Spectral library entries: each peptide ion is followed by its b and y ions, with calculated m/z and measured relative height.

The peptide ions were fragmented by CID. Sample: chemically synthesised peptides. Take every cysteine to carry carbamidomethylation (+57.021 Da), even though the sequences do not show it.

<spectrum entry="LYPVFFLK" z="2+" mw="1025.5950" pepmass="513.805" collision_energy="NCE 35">
<Mz>147.113 260.197 277.155 327.205 374.207 375.731 407.265 457.263 473.276 554.334 620.344 653.402 750.455 767.413 880.497 913.518</Mz>
<I>1 3 340 1 4 565 8 19 5 12 5 7 1000 2 5 4</I>
<annotation>"y1" "y2" "b2" "y5++" "b3" "y6++" "y3" "y7++" "b4" "y4" "b5" "y5" "y6" "b6" "b7" "y7"</annotation>
</spectrum>

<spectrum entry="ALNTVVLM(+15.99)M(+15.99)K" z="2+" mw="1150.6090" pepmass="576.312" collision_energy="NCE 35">
<Mz>185.128 294.148 299.171 327.172 400.219 427.230 441.184 484.251 499.287 540.793 554.268 598.356 653.336 711.440 752.404 853.452 858.475 967.495 1005.511</Mz>
<I>53 42 71 7 195 11 244 359 127 111 574 55 1000 63 619 183 26 195 41</I>
<annotation>"b2" "y2" "b3" "y5++" "b4" "y7++" "y3" "y8++" "b5" "y9++" "y4" "b6" "y5" "b7" "y6" "y7" "b8" "y8" "b9"</annotation>
</spectrum>

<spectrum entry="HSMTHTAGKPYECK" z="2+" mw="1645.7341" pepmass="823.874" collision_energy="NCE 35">
<Mz>307.143 436.186 457.186 594.245 595.785 695.293 696.302 755.345 766.330 881.419 951.447 952.456 1053.503 1190.562 1211.563 1291.610 1340.605 1422.650 1509.682</Mz>
<I>126 57 47 170 24 220 1000 206 301 342 718 521 422 184 53 354 422 201 22</I>
<annotation>"y2" "y3" "b4" "b5" "y10++" "b6" "y5" "y13++" "b7" "y7" "b9" "y8" "y9" "y10" "b11" "y11" "b12" "y12" "y13"</annotation>
</spectrum>

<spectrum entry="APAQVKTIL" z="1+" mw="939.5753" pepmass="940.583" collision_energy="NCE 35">
<Mz>346.234 368.193 467.261 474.329 573.397 595.356 696.404 701.456 772.493 809.488 869.545</Mz>
<I>1 48 158 60 42 181 135 53 39 1000 8</I>
<annotation>"y3" "b4" "b5" "y4" "y5" "b6" "b7" "y6" "y7" "b8" "y8"</annotation>
</spectrum>

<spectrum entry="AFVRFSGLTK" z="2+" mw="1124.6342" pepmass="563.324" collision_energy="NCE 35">
<Mz>219.113 248.160 253.153 311.179 318.181 361.245 383.206 418.266 439.748 454.272 474.282 490.272 505.298 527.806 621.351 652.366 708.383 765.404 808.468 878.488 907.536 979.536 1054.604</Mz>
<I>110 318 4 8 15 28 9 143 6 133 145 80 100 130 37 169 156 157 95 1000 144 747 2</I>
<annotation>"b2" "y2" "y5++" "b5++" "b3" "y3" "b7++" "y4" "b8++" "y8++" "b4" "b9++" "y5" "y9++" "b5" "y6" "b6" "b7" "y7" "b8" "y8" "b9" "y9"</annotation>
</spectrum>

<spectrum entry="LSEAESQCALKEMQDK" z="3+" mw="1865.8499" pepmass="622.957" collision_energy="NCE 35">
<Mz>201.123 262.140 330.166 389.692 401.203 446.234 481.752 521.239 530.246 561.768 609.295 617.278 650.281 669.313 673.816 733.834 739.337 769.353 778.376 833.874 860.879 877.390 891.460 905.367 962.498 976.404 1089.488 1250.587 1346.626</Mz>
<I>29 4 17 18 49 3 9 14 34 34 1 13 20 287 1 369 3 511 13 1000 13 520 14 8 6 10 5 1 3</I>
<annotation>"b2" "y2" "b3" "y6++" "b4" "y7++" "y8++" "y4" "b5" "y9++" "b11++" "b6" "y5" "y11++" "b12++" "y12++" "b13++" "y13++" "y6" "y14++" "b15++" "y15++" "y7" "b8" "y8" "b9" "b10" "y10" "b12"</annotation>
</spectrum>

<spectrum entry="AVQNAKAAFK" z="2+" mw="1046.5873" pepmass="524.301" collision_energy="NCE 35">
<Mz>147.113 171.113 294.181 299.171 318.197 342.195 365.218 375.219 413.214 436.255 439.248 451.248 484.251 488.782 564.350 612.346 635.388 683.383 749.430 754.421 877.489 901.489</Mz>
<I>17 233 215 170 38 58 171 60 195 476 895 279 419 542 400 156 458 125 1000 204 406 568</I>
<annotation>"y1" "b2" "y2" "b3" "y6++" "b7++" "y3" "y7++" "b4" "y4" "y8++" "b9++" "b5" "y9++" "y5" "b6" "y6" "b7" "y7" "b8" "y8" "b9"</annotation>
</spectrum>

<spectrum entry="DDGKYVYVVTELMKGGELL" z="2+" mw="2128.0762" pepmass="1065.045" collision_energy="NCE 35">
<Mz>374.229 416.178 431.250 488.271 495.270 520.258 570.782 579.241 595.328 616.366 635.304 678.309 726.394 747.407 757.366 821.413 841.373 849.924 857.460 860.491 878.435 921.508 940.441 942.956 950.018 989.534 999.498 1007.532 1039.510 1090.581 1140.557 1189.650 1269.600 1288.718 1382.684 1451.781 1513.724 1550.850 1641.819 1698.841 1713.913 1755.862 1842.008 1884.905 1899.030</Mz>
<I>23 75 19 76 31 31 48 158 39 326 134 364 127 241 56 96 396 83 88 363 179 114 511 1000 407 428 713 763 421 530 135 583 210 378 207 564 223 238 97 20 169 49 9 18 2</I>
<annotation>"y3" "b4" "y4" "y5" "y9++" "b9++" "b10++" "b5" "y11++" "y6" "b11++" "b6" "y13++" "y7" "b13++" "b14++" "b7" "b15++" "y15++" "y8" "b16++" "y16++" "b8" "b17++" "y17++" "y9" "b18++" "y18++" "b9" "y10" "b10" "y11" "b11" "y12" "b12" "y13" "b13" "y14" "b14" "b15" "y15" "b16" "y16" "b17" "y17"</annotation>
</spectrum>

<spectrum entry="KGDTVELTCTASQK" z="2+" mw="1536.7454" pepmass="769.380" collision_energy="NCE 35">
<Mz>275.171 301.151 362.203 372.200 398.187 402.198 422.724 433.241 501.267 519.250 534.288 553.263 619.308 630.309 632.298 694.319 696.327 705.332 743.393 795.367 844.441 908.451 1004.472 1037.493 1105.519 1136.562 1176.557 1237.609 1263.589 1352.636 1391.647 1409.658</Mz>
<I>31 173 200 8 21 28 34 87 175 23 138 28 15 222 50 380 59 125 436 659 200 648 136 1000 141 265 302 348 183 102 246 506</I>
<annotation>"y2" "b3" "y3" "b7++" "y7++" "b4" "b8++" "y4" "b5" "y9++" "y5" "b10++" "y11++" "b6" "b12++" "y6" "b13++" "y13++" "b7" "y7" "b8" "y8" "b9" "y9" "b10" "y10" "b11" "y11" "b12" "y12" "b13" "y13"</annotation>
</spectrum>

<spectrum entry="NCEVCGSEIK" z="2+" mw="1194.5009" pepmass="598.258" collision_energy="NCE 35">
<Mz>260.197 267.150 275.081 347.165 389.239 404.123 461.221 476.271 503.192 533.293 541.236 663.223 693.324 720.244 792.392 807.276 921.435 936.319 1049.403 1081.465</Mz>
<I>54 4 367 14 95 330 8 85 325 500 374 139 931 17 663 85 1000 113 132 9</I>
<annotation>"y2" "y5++" "b2" "y6++" "y3" "b3" "y8++" "y4" "b4" "y5" "y9++" "b5" "y6" "b6" "y7" "b7" "y8" "b8" "b9" "y9"</annotation>
</spectrum>